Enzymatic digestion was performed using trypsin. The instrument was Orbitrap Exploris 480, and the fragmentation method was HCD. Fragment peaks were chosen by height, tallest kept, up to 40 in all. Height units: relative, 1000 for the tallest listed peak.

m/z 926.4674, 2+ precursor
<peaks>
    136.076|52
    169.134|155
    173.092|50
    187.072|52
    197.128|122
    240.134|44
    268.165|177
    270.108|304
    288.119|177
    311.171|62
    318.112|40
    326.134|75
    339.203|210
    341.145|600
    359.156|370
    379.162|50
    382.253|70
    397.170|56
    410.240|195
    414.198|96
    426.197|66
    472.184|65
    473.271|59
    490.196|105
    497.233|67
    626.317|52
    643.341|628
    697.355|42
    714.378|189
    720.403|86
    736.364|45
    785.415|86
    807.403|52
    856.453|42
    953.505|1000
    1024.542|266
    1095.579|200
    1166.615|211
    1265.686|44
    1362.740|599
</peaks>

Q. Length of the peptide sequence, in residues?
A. 20 residues long.

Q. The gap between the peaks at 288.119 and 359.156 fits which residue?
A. That is a gap of 71.037, so it matches alanine (A) (residue mass 71.037).

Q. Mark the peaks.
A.
y6 643.341
y7 +A 714.378
y8 +A 785.415
y9 +A 856.453
y10 +P 953.505
y11 +A 1024.542
y12 +A 1095.579
y13 +A 1166.615
y14 +V 1265.686
y15 +P 1362.740
b2 +N(+0.98)A 187.072
b3 +T 288.119
b4 +A 359.156
b5 +M 490.196
y6-NH3 626.317
y7-NH3 697.355
b3-H2O 270.108
b4-H2O 341.145
b5-H2O 472.184
internal PV-CO 169.134
internal AT 173.092
internal PV 197.128
internal AAP 240.134
internal PVA 268.165
internal AAAP 311.171
internal PVAA 339.203
internal PVAAA 410.240
internal PAQE 426.197
internal PAQEA 497.233

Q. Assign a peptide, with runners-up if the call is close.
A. N(+0.98)ATAMPVAAAPAAAPAQEAK (98%)

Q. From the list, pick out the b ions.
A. b2, b3, b4 and b5.

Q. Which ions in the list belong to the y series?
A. y6, y7, y8, y9, y10, y11, y12, y13, y14 and y15.

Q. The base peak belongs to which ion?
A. The peak at m/z 953.505 is y10: the last 10 residues (PAAAPAQEAK), charge 1+.

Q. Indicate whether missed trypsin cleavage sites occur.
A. Count: 0.